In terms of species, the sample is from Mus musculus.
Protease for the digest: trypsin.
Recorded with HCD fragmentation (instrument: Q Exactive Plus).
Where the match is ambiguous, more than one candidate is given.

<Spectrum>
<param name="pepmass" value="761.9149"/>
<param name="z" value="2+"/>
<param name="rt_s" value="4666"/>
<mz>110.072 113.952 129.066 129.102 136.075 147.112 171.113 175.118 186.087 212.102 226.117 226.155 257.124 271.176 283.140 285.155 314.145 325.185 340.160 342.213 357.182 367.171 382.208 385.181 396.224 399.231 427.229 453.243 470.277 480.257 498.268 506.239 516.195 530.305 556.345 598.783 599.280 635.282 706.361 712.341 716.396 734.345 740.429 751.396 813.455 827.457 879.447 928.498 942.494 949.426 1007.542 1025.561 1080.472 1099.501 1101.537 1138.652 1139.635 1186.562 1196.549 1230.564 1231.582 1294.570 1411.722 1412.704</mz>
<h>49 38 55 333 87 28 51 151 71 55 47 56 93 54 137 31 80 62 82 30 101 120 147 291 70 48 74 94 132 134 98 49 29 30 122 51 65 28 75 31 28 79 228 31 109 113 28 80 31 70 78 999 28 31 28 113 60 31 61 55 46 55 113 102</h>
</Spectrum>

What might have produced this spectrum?
1) GAAGGALPTSPSPALGAK (confident)

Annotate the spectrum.
147.11,y1
556.35,y6
740.43,y8
827.46,y9
928.50,y10
1025.56,y11
1138.65,y12
129.07,b2
257.12,b4
314.15,b5
385.18,b6
498.27,b7
129.10,y1-H2O
1007.54,y11-H2O
367.17,b6-H2O
480.26,b7-H2O
171.11,internal LG
186.09,internal AGG